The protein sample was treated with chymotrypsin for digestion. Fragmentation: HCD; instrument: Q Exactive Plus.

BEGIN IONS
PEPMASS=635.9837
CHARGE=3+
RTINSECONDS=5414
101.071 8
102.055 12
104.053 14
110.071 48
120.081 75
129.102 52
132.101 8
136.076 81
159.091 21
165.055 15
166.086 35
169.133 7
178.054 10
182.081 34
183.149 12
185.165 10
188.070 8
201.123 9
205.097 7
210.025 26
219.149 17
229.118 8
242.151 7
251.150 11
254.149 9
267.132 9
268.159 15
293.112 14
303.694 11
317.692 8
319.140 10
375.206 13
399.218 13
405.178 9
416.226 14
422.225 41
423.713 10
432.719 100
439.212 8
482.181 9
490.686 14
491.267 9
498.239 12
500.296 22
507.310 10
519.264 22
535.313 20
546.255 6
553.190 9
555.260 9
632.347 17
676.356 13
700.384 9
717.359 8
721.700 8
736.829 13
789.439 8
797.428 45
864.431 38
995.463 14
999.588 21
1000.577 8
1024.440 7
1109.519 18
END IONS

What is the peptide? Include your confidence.
RQHIVN[Deamidated]DMNPGNLHLF (prob. 98%)

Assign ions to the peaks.
imm Q at 101.071; imm M at 104.053; imm H at 110.071; imm F at 120.081; y1+ at 166.086; int. HI at 251.150; b4++ at 268.159; b5++ at 317.692; b6++ at 375.206; y7++ at 399.218; y3+ at 416.226; b3+ at 422.225; b7-H2O++ at 423.713; b7++ at 432.719; b8++ at 498.239; a4+ at 507.310; int. PGNLH at 519.264; b4+ at 535.313; b9-H2O++ at 546.255; b9++ at 555.260; int. PGNLHL at 632.347; y7+ at 797.428; b7+ at 864.431; b8+ at 995.463; b9+ at 1109.519

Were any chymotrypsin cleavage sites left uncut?
The missed-cleavage count is 2, with no cut after L13 and L15.

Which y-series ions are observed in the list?
y1, y3 and y7.

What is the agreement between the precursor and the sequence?
By calculation the m/z is 635.9845, which means an error of -1.2 ppm.

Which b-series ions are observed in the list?
b3, b4, b5, b6, b7, b8 and b9.